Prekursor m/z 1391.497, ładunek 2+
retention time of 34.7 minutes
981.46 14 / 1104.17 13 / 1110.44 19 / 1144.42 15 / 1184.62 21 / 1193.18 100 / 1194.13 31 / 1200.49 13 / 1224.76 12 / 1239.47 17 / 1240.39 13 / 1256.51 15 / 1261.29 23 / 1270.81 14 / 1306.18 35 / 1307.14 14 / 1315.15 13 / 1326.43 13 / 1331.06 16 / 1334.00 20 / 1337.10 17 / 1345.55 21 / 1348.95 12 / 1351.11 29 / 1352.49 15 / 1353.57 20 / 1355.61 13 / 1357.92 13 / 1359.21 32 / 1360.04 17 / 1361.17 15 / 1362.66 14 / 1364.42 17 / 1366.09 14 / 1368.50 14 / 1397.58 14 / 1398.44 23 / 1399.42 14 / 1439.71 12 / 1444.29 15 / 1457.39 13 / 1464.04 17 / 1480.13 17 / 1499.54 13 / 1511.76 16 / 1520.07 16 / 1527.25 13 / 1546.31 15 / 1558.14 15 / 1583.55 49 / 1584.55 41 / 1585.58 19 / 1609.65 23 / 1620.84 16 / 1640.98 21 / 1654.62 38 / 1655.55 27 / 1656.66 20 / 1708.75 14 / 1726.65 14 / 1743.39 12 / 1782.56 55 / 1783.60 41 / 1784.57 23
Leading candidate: M(ox)DAC(cam)C(cam)C(cam)SVGAAWGTEEC(cam)EEC(cam)PMR
Posterior probability: 0.90
PTMs: oxidation on M1, carbamidomethylation on C4, carbamidomethylation on C5, carbamidomethylation on C6, carbamidomethylation on C17 and carbamidomethylation on C20; Molecular formula: C106H164N32O42S7; Bonds covered: 7 of 22; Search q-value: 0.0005; Taxon: Homo sapiens
Assignments:
981.46 14 "y7" / 1104.17 13 "?" / 1110.44 19 "y8" / 1144.42 15 "?" / 1184.62 21 "?" / 1193.18 100 "?" / 1194.13 31 "?" / 1200.49 13 "?" / 1224.76 12 "?" / 1239.47 17 "y9" / 1240.39 13 "y9 isotope" / 1256.51 15 "?" / 1261.29 23 "?" / 1270.81 14 "?" / 1306.18 35 "?" / 1307.14 14 "?" / 1315.15 13 "?" / 1326.43 13 "?" / 1331.06 16 "?" / 1334.00 20 "?" / 1337.10 17 "?" / 1345.55 21 "?" / 1348.95 12 "?" / 1351.11 29 "?" / 1352.49 15 "?" / 1353.57 20 "?" / 1355.61 13 "?" / 1357.92 13 "?" / 1359.21 32 "?" / 1360.04 17 "?" / 1361.17 15 "?" / 1362.66 14 "?" / 1364.42 17 "?" / 1366.09 14 "?" / 1368.50 14 "?" / 1397.58 14 "y11" / 1398.44 23 "?" / 1399.42 14 "?" / 1439.71 12 "?" / 1444.29 15 "?" / 1457.39 13 "?" / 1464.04 17 "?" / 1480.13 17 "?" / 1499.54 13 "?" / 1511.76 16 "?" / 1520.07 16 "?" / 1527.25 13 "?" / 1546.31 15 "?" / 1558.14 15 "?" / 1583.55 49 "y12" / 1584.55 41 "y12 isotope" / 1585.58 19 "?" / 1609.65 23 "?" / 1620.84 16 "?" / 1640.98 21 "?" / 1654.62 38 "y13" / 1655.55 27 "y13 isotope" / 1656.66 20 "?" / 1708.75 14 "?" / 1726.65 14 "?" / 1743.39 12 "?" / 1782.56 55 "y15" / 1783.60 41 "y15 isotope" / 1784.57 23 "?"

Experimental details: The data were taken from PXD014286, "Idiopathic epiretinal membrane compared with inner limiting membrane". The sample is from Homo sapiens. Experimental condition: material: epiretinal membrane; clinical group: idiopathic epiretinal membrane. Proteolysis: trypsin. Run on Orbitrap Fusion, fragmented with CID. Fragment tolerance: 0.5 m/z.